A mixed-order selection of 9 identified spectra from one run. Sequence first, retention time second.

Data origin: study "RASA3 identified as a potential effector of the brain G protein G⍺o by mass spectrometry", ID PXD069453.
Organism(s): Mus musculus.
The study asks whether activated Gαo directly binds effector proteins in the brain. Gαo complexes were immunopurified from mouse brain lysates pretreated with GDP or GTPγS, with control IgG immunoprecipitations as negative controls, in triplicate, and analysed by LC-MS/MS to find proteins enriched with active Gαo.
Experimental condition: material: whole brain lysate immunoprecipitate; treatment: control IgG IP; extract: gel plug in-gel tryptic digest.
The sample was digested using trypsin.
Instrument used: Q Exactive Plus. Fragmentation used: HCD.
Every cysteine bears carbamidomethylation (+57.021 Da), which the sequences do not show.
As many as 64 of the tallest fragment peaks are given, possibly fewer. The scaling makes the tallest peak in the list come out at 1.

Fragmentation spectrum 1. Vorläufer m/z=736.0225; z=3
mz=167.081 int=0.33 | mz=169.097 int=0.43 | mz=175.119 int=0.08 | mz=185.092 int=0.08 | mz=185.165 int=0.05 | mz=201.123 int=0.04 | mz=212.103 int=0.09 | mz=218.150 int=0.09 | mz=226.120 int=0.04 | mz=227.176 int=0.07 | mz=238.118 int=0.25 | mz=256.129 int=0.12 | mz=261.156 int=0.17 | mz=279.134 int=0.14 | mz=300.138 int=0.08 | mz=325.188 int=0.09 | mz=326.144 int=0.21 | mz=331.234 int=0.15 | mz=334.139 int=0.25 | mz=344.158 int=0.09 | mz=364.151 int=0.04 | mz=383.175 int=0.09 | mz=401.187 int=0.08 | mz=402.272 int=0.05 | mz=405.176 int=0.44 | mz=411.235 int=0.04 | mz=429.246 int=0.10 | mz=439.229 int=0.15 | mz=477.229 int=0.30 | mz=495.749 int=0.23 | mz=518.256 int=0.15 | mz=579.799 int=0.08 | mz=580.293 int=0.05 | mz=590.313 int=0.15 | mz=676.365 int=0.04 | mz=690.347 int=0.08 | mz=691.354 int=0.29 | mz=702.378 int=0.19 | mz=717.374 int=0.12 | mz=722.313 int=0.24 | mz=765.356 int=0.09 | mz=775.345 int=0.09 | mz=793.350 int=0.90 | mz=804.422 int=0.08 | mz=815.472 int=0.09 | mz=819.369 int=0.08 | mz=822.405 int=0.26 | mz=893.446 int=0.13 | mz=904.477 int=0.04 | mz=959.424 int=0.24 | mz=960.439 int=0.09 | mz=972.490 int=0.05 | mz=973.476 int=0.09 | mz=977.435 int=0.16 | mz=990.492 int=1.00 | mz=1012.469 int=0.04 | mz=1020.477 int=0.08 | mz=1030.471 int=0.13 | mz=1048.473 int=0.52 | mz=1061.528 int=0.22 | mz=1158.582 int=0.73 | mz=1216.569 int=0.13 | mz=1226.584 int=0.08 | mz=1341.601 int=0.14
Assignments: y2 +NK at 261.156; y4 +SE at 477.229; y5 +I at 590.313; y7 +MT at 822.405; y8 +A at 893.446; y9 +P at 990.492; y9(2+) at 495.749; y10 +A at 1061.528; y11 +P at 1158.582; y11(2+) at 579.799; b6(2+) at 326.144; b7 +A at 722.313; b8 +A at 793.350; b10 +PS at 977.435; b11 +A at 1048.473; b13 +PA at 1216.569; b21(2+) at 1030.471; y9-18 at 972.490; b8-18 at 775.345; b10-18 at 959.424; a8 at 765.356; a11 at 1020.477; internal-PS-18 at 167.081; internal-AP at 169.097; internal-PS at 185.092; internal-IS at 201.123; internal-APS-18 at 238.118; internal-APS at 256.129; internal-PAM at 300.138; internal-PAMT at 401.187
ID: KSTCSSAAPSAPAPAMTISENK [0.99]
Retention time: 64.5 min

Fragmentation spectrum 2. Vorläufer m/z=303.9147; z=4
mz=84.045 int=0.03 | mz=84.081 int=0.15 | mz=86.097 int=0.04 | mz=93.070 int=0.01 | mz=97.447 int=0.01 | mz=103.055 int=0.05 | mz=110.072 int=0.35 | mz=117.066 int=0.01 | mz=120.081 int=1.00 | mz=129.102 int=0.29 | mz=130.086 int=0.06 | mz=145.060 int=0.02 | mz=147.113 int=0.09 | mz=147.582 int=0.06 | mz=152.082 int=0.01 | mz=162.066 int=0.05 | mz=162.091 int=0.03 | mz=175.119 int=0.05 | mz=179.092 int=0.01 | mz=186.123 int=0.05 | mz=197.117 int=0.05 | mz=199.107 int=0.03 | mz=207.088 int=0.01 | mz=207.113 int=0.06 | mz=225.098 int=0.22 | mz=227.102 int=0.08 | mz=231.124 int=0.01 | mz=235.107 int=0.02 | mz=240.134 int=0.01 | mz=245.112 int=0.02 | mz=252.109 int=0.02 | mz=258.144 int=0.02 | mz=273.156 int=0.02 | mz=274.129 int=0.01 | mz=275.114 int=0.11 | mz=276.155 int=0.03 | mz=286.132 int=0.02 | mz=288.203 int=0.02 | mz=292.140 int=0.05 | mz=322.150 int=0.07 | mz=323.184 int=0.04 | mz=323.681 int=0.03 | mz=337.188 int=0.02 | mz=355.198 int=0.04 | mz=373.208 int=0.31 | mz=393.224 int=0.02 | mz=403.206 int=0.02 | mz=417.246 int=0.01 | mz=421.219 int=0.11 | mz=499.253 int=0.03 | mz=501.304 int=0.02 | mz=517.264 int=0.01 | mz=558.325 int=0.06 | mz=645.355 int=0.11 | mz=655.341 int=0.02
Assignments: y1 +K at 147.113; y2 +E at 276.155; y3 +P at 373.208; y4 +K at 501.304; y5 +G at 558.325; y6 +S at 645.355; y6(2+) at 323.184; b2 +HS at 225.098; b3 +P at 322.150; b4 +V at 421.219; y1-18 at 129.102; y1-17 at 130.086; y2-18 at 258.144; y3-18 at 355.198; b2-18 at 207.088; b4-18 at 403.206; a4 at 393.224; internal-SG-28 at 117.066; internal-SG at 145.060; internal-GK at 186.123; internal-PE-28 at 199.107; internal-FS-28 at 207.113; internal-PE at 227.102; internal-FS at 235.107; internal-SGK at 273.156; imm E-18 at 84.045; imm K-17 at 84.081; imm H at 110.072; imm F at 120.081
ID: HSPVFSGKPEK [0.99]
Retention time: 30.3 min

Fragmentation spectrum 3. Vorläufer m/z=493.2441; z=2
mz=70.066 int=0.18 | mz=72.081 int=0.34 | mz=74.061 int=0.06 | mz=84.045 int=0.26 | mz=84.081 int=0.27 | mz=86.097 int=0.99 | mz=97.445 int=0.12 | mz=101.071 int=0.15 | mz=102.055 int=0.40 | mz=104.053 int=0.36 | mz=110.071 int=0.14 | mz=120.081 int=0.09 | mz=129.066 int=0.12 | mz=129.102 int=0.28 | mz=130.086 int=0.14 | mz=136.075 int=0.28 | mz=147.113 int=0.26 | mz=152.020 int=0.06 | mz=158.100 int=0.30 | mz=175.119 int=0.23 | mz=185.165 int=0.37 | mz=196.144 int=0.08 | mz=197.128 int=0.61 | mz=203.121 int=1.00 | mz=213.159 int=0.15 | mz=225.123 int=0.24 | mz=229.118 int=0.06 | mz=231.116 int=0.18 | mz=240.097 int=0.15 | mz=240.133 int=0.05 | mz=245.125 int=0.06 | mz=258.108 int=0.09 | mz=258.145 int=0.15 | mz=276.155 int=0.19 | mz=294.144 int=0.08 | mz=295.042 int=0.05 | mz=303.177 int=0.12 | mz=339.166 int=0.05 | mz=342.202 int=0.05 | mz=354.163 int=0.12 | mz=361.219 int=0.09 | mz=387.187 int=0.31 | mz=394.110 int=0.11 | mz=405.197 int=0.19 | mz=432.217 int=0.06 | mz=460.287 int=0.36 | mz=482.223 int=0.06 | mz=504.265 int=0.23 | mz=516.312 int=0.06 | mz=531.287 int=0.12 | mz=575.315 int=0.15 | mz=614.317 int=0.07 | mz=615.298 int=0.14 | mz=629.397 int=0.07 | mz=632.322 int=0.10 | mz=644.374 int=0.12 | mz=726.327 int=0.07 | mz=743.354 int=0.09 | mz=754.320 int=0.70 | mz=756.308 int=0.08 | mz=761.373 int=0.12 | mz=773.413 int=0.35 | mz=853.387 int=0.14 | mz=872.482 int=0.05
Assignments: y1 +K at 147.113; y2 +E at 276.155; y3 +E at 405.197; y4 +V at 504.265; y5 +Q at 632.322; y6 +E at 761.373; b2 +[Gln->pyro-Glu]-QL at 225.123; b3 +E at 354.163; b4 +Q at 482.223; y1-18 at 129.102; y1-17 at 130.086; y2-18 at 258.145; y3-18 at 387.187; y5-18 at 614.317; y5-17 at 615.298; y6-18 at 743.354; a1 at 84.045; a2 at 197.128; imm V at 72.081; imm K-17 at 84.081; imm L/I at 86.097; imm Q at 101.071; imm E at 102.055
ID: [Gln->pyro-Glu]-QLEQVEEK [0.99]
Looks chimeric with: IVELVEQR [z=2] - y1 at 175.119; b2 at 213.159; y2 at 303.177; b3 at 342.202; y3 at 432.217; y4 at 531.287; y5 at 644.374; y6 at 773.413; y7 at 872.482
Retention time: 64.1 min

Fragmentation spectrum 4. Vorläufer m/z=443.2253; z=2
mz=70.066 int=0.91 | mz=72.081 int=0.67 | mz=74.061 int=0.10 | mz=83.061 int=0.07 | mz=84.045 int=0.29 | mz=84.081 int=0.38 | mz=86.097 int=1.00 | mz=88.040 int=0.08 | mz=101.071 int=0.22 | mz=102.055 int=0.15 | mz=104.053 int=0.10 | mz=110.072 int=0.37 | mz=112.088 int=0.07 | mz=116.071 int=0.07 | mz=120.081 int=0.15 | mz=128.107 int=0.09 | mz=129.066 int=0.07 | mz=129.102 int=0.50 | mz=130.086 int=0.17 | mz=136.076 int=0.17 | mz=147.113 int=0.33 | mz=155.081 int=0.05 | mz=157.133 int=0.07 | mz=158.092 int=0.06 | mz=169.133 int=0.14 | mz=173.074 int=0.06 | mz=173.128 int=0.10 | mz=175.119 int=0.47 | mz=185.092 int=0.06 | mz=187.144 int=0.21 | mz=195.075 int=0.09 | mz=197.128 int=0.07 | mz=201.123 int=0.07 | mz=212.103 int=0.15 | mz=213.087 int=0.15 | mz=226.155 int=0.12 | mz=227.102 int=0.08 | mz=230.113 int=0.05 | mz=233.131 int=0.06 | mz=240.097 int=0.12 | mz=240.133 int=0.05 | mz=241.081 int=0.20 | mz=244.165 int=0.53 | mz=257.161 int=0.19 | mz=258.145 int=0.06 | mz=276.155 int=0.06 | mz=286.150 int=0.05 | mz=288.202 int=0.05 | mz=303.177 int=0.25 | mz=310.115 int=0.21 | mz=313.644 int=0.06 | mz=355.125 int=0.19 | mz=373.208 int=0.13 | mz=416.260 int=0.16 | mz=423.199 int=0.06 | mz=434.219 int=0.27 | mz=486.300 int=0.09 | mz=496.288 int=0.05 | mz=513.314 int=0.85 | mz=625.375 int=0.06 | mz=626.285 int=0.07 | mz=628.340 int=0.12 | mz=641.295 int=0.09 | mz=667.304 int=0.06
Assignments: y1 +R at 175.119; y2 +Q at 303.177; y3 +L at 416.260; y4 +P at 513.314; y4(2+) at 257.161; y5 +D at 628.340; y1-17 at 158.092; y2-17 at 286.150; y4-17 at 496.288; b2-18 at 240.097; b2-17 at 241.081; b3-18 at 355.125; a1 at 101.071; a2 at 230.113; p-18(2+) at 434.219; internal-DP-28 at 185.092; internal-DP at 213.087; imm P at 70.066; imm E-18 at 84.045; imm L/I at 86.097; imm D at 88.040; imm E at 102.055; imm R-17 at 112.088
ID: QEDPLQR [0.99]
Retention time: 37.8 min

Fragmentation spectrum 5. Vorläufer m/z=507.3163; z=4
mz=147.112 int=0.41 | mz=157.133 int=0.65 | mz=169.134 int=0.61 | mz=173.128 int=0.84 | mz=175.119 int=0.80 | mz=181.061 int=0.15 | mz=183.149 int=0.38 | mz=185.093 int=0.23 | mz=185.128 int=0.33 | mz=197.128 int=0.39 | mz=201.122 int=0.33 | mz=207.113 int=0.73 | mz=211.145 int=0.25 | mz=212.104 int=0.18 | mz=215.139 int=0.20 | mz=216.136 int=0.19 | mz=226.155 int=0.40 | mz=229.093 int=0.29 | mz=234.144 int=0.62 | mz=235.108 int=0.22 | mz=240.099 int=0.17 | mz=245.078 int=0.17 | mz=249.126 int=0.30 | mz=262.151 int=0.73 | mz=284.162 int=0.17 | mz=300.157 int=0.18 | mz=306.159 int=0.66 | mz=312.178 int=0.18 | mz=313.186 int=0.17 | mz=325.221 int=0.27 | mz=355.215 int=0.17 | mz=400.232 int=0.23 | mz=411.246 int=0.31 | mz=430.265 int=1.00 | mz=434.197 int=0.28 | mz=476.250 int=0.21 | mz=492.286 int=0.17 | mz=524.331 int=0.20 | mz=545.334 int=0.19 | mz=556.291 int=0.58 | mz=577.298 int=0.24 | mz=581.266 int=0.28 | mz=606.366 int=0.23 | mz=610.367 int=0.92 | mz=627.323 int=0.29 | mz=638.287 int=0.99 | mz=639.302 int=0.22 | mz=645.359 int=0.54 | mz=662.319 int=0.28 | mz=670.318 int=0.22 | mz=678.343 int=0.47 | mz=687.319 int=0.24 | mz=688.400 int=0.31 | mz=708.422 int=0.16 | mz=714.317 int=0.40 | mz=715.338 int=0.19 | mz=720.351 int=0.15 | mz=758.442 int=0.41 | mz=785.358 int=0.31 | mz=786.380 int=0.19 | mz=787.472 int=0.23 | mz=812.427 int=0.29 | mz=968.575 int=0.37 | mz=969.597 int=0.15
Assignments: y1 +K at 147.112; y2 +S at 234.144; y4 +PV at 430.265; y6 +SQ at 645.359; y7 +L at 758.442; y9 +PI at 968.575; y15(2+) at 787.472; b2 +KP at 226.155; b3 +V at 325.221; y2-18 at 216.136
ID: KPVKPPVSPKPILSQPVSK [0.99]
Retention time: 62.5 min

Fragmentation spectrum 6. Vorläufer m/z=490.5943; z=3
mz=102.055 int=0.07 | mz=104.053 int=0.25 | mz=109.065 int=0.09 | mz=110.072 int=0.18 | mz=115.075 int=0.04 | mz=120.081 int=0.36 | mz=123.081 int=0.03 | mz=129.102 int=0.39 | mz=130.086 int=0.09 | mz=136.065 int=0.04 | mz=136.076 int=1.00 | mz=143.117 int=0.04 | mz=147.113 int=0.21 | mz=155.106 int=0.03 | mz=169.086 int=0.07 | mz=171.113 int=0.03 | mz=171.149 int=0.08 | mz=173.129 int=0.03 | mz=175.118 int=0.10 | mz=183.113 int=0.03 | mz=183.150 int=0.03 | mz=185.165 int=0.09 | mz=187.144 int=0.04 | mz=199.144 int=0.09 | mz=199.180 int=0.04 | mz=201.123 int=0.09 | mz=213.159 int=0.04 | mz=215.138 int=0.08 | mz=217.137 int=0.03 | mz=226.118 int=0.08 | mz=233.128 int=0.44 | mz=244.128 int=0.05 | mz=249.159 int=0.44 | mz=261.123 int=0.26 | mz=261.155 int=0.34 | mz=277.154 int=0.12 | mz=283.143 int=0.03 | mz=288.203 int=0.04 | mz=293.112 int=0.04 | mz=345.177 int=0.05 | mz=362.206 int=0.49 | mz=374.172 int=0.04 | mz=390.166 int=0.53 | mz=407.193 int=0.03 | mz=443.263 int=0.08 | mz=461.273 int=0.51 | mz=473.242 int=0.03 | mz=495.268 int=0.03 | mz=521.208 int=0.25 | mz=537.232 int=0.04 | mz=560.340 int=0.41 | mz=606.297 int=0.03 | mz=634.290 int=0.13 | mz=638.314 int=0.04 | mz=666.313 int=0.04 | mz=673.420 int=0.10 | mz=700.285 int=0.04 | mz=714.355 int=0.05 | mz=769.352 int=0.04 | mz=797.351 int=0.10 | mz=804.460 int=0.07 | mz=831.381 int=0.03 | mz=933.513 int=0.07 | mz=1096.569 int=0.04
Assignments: y1 +K at 147.113; y2 +N at 261.155; y3 +T at 362.206; y4 +V at 461.273; y5 +V at 560.340; y6 +L at 673.420; y7 +M at 804.460; y8 +E at 933.513; y9 +Y at 1096.569; b2 +IY at 277.154; b5 +PYE at 666.313; b6 +M at 797.351; y1-18 at 129.102; y1-17 at 130.086; y2-17 at 244.128; y3-17 at 345.177; y4-18 at 443.263; a2 at 249.159; a5 at 638.314; internal-VV-28 at 171.149; internal-VT-28 at 173.129; internal-VT-18 at 183.113; internal-LV-28 at 185.165; internal-VV at 199.144; internal-VT at 201.123; internal-LV at 213.159; internal-YP-28 at 233.128; internal-YP at 261.123; internal-YE at 293.112; internal-EML at 374.172; internal-PYE at 390.166; internal-EMLV at 473.242; internal-PYEM at 521.208; internal-PYEML at 634.290; imm E at 102.055; imm M at 104.053; imm Y at 136.076
ID: IYPYEMLVVTNK [0.99]
Retention time: 128.9 min

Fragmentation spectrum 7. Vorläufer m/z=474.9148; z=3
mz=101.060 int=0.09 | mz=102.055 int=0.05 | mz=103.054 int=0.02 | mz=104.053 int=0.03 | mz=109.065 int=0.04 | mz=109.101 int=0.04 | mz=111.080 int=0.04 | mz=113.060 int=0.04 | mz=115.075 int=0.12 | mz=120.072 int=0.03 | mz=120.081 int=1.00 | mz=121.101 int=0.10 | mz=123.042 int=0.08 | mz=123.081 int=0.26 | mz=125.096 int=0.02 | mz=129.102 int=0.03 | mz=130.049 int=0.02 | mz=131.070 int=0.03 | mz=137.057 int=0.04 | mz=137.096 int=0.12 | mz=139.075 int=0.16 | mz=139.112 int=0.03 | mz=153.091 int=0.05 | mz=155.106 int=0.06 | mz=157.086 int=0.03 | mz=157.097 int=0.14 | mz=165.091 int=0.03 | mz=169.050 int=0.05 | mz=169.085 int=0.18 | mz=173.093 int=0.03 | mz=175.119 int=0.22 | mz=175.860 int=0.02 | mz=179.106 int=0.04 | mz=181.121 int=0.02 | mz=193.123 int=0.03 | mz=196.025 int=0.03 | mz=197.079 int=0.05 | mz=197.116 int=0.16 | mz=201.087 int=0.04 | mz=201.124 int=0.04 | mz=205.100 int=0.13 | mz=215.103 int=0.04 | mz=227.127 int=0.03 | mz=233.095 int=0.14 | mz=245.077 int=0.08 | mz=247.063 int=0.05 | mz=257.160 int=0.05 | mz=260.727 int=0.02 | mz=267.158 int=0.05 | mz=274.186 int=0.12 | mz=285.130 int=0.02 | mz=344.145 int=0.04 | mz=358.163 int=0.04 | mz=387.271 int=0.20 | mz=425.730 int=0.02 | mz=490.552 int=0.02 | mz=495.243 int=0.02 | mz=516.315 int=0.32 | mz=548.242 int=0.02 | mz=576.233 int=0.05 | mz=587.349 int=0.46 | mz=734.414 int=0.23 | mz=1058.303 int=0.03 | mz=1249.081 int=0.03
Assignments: y1 +R at 175.119; y2 +V at 274.186; y3 +I at 387.271; y4 +E at 516.315; y5 +A at 587.349; y6 +F at 734.414; b2 +TM at 233.095; b5 +VDE at 576.233; y2-17 at 257.160; a2 at 205.100; internal-AE-28 at 173.093; internal-AE at 201.087; internal-VD at 215.103; internal-DE at 245.077; internal-VDE at 344.145; internal-DEL at 358.163; imm E at 102.055; imm M at 104.053; imm F at 120.081
ID: TMVDELFAEIVR [0.99]
Retention time: 163.2 min

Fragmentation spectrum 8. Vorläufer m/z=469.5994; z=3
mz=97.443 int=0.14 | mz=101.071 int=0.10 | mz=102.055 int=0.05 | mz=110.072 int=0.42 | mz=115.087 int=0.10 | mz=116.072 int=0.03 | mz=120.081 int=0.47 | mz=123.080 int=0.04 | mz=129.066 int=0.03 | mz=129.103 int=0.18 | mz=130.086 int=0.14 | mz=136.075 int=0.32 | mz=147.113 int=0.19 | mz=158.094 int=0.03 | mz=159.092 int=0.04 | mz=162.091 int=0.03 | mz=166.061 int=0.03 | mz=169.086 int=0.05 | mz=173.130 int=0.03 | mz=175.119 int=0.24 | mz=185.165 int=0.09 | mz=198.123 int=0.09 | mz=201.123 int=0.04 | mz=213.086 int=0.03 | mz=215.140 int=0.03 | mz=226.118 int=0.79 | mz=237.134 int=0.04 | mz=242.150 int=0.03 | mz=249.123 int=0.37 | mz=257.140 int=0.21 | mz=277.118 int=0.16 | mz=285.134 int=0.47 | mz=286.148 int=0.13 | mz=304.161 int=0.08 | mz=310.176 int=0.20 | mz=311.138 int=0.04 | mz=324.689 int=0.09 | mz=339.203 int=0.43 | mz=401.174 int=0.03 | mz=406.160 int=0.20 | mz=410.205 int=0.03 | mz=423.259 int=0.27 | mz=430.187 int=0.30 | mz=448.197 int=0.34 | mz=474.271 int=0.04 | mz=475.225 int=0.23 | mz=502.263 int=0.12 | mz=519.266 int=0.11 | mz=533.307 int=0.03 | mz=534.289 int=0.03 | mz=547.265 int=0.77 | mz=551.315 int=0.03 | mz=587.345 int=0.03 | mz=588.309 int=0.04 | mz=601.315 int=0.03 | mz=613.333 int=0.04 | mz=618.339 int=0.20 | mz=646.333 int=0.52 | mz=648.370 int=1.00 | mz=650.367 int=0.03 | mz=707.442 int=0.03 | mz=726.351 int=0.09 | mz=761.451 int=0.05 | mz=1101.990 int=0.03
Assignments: y1 +K at 147.113; y2 +Y at 310.176; y3 +I at 423.259; y4 +Q at 551.315; y5 +P at 648.370; y5(2+) at 324.689; y6 +I at 761.451; b2 +HF at 285.134; b3 +Y at 448.197; b4 +V at 547.265; b5 +V at 646.333; y1-18 at 129.103; y1-17 at 130.086; y4-18 at 533.307; y4-17 at 534.289; b3-18 at 430.187; a2 at 257.140; a5 at 618.339; internal-PQ-28 at 198.123; internal-PQ at 226.118; internal-QI at 242.150; internal-FY at 311.138; internal-IPQ at 339.203; internal-FYV at 410.205; internal-PQIY at 502.263; imm Q at 101.071; imm H at 110.072; imm F at 120.081; imm Y at 136.075
ID: HFYVVIPQIYK [0.99]
Retention time: 125.8 min

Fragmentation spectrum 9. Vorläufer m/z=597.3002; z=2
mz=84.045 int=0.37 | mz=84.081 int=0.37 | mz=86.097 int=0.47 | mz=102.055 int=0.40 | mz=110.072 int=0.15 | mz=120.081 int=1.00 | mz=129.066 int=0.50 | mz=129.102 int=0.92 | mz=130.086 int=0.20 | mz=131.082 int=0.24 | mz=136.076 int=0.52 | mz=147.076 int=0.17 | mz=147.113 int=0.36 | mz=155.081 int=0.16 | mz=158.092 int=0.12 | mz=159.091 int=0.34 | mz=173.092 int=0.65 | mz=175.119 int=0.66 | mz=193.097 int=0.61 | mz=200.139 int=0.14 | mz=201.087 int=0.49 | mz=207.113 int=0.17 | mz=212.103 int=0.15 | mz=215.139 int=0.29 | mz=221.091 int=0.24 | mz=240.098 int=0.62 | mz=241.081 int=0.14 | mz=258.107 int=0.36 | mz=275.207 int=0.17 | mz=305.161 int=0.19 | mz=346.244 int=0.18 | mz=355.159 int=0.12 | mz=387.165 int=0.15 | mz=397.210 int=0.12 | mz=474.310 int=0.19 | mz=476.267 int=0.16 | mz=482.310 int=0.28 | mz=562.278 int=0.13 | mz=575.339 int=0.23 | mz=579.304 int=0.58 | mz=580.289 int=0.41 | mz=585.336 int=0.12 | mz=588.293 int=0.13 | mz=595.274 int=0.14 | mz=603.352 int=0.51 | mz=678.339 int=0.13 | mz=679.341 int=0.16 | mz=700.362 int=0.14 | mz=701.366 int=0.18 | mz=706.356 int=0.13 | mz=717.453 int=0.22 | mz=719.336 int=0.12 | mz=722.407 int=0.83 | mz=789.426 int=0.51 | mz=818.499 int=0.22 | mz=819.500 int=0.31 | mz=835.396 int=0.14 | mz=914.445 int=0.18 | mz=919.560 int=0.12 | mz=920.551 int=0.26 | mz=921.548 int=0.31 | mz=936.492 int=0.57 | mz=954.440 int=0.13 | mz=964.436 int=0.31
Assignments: y1 +K at 147.113; y2 +K at 275.207; y3 +A at 346.244; y6 +WEQ at 789.426; y7 +F at 936.492; b2 +EQ at 258.107; y1-18 at 129.102; y1-17 at 130.086; y5-18 at 585.336; b2-18 at 240.098; b2-17 at 241.081; b3-18 at 387.165; a1 at 102.055; p-18(2+) at 588.293; imm E-18 at 84.045; imm K-17 at 84.081; imm F at 120.081; imm W at 159.091
ID: EQFWEQAKK [0.99]
Retention time: 56.8 min